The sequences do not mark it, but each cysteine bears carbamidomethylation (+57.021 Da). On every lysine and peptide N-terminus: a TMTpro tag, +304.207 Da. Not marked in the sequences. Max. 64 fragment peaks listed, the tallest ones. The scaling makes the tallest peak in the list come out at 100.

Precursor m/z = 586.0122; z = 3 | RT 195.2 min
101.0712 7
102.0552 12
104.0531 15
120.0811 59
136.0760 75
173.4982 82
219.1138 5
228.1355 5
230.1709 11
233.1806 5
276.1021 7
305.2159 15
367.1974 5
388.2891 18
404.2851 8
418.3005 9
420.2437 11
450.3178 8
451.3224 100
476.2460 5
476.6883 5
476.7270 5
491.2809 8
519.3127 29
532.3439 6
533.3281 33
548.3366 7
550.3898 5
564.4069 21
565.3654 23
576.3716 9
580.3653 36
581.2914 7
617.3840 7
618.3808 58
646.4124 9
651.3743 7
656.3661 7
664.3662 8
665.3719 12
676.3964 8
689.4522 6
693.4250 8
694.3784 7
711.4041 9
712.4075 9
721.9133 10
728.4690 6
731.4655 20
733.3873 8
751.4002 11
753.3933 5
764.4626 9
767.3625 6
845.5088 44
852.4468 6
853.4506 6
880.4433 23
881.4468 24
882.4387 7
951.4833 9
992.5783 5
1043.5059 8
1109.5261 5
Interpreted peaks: y1 +K (451.3224), y2 +N (565.3654), y3 +Q (693.4250), y4 +A (764.4626), b1 +V (404.2851), b2 +D (519.3127), b3 +V (618.3808), b4 +I (731.4655), b5 +N (845.5088), b6 +F (992.5783), y2-NH3 (548.3366), y3-NH3 (676.3964), imm. Q (101.0712), imm. F (120.0811), intact tag (305.2159)
Possible peptides:
#1 VDVINFAQNK	0.99
Elemental formula: C67[13C]14H132N16[15N]4O22
Calculated mass: 1755.0176 Da
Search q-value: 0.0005
Order not shown by the fragments: none

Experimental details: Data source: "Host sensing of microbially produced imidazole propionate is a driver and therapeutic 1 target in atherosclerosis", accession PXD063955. This one is from Mus musculus. Proteins were proteolysed with trypsin. Tandem mass spectra were obtained on Orbitrap Fusion by means of HCD fragmentation.